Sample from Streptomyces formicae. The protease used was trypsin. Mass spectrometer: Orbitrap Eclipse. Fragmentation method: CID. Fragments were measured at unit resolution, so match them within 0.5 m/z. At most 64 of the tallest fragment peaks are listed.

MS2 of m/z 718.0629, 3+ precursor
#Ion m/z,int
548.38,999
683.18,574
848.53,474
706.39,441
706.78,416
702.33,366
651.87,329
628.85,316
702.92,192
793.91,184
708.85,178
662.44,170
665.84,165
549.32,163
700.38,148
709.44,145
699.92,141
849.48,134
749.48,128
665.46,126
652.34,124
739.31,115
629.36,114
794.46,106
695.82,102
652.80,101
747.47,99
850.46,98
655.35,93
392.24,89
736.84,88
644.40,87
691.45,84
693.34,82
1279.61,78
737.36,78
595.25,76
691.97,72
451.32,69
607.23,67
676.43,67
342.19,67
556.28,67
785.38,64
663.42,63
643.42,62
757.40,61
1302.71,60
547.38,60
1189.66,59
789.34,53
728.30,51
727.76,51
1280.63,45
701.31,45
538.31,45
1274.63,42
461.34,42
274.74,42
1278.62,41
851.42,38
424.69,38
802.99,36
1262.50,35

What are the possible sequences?
(+304.21)-GVGGTATPEDITSNPK(+304.21) (firm, 99%)

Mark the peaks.
y1 at 451.32 | y2 at 548.38 | y2²⁺ at 274.74 | y3 at 662.44 | y4 at 749.48 | y11²⁺ at 739.31 | y12²⁺ at 789.34 | b2 at 461.34 | b5 at 676.43 | b6 at 747.47 | b7 at 848.53 | b10 at 1189.66 | b11 at 1302.71 | b11²⁺ at 651.87 | b12²⁺ at 702.33 | b14²⁺ at 802.99 | b12-H2O²⁺ at 693.34 | b13-H2O²⁺ at 736.84 | b14-H2O²⁺ at 793.91 | a4 at 547.38 | y2+i at 549.32 | y3+i at 663.42 | b7+i at 849.48

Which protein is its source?
Lipoprotein (KY5_1343c, A0A291Q3Q5), residues 163 to 178.

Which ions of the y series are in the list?
y1, y2, y3, y4, y11 and y12.

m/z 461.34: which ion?
Ion b2 is the peak at m/z 461.34: the first 2 residues (GV), charge 1+.